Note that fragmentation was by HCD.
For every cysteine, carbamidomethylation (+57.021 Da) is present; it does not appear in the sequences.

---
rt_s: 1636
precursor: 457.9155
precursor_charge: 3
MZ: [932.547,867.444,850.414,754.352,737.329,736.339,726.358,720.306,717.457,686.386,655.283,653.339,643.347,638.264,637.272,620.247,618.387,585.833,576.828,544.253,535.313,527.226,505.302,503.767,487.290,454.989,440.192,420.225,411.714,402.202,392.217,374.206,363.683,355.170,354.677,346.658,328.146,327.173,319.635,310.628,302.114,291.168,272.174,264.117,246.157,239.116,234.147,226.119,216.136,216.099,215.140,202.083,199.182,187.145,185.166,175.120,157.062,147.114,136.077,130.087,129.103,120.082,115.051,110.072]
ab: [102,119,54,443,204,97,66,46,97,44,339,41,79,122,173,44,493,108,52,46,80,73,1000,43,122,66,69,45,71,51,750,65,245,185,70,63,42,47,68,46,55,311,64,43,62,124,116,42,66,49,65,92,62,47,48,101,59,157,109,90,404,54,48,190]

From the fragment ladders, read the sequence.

With m/z 457.9155 and charge 3+, the precursor has a neutral mass of 1370.725 Da.

y ladder, starting at 19.018 for water plus a proton, read from the C-terminus:
y1 147.114: +128.096 = K
y2 234.147: +87.033 = S
y3 291.168: +57.021 = G
y4 392.217: +101.049 = T
y5 505.302: +113.085 = L/I
y6 618.387: +113.085 = L/I
y7 717.457: +99.070 = V
y9 932.547: +215.090 = a gap consistent with N + T, or Q + S
From the last y ion up to MH+: 439.18 = a gap that this step does not resolve

b ladder, starting at 1.007 for a proton, read from the N-terminus:
b2 202.083: +201.076 = a gap consistent with N + S
b4 440.192: +238.109 = a gap consistent with H + T
b5 527.226: +87.034 = S
b6 655.283: +128.057 = Q
b7 754.352: +99.069 = V
b8 867.444: +113.092 = L/I

Putting the steps together: [201.076][238.109]SQVLLTGSK. This is not a full sequence. Mass does not tell L from I, so L stands for either.

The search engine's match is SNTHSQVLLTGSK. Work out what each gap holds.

SN weighs 201.075, for the gap of 201.076.
TH weighs 238.107, for the gap of 238.109.
The peptide's calculated mass is 1370.715 Da.

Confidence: 99%
What each peak is:
y1	147.114
y2	234.147
y3	291.168
y4	392.217
y5	505.302
y6	618.387
y7	717.457
y9	932.547
y10²⁺	535.313
y11²⁺	585.833
b2	202.083
b4	440.192
b5	527.226
b5²⁺	264.117
b6	655.283
b6²⁺	328.146
b7	754.352
b8	867.444
y1-H2O	129.103
y1-NH3	130.087
y2-H2O	216.136
y4-H2O	374.206
y5-H2O	487.290
y11-H2O²⁺	576.828
b6-H2O	637.272
b6-NH3	638.264
b6-NH3²⁺	319.635
b7-H2O	736.339
b7-NH3	737.329
b8-NH3	850.414
a7	726.358
int. LT-CO	187.145
int. LT	215.140
int. NT	216.099
int. TH	239.116
immonium H	110.072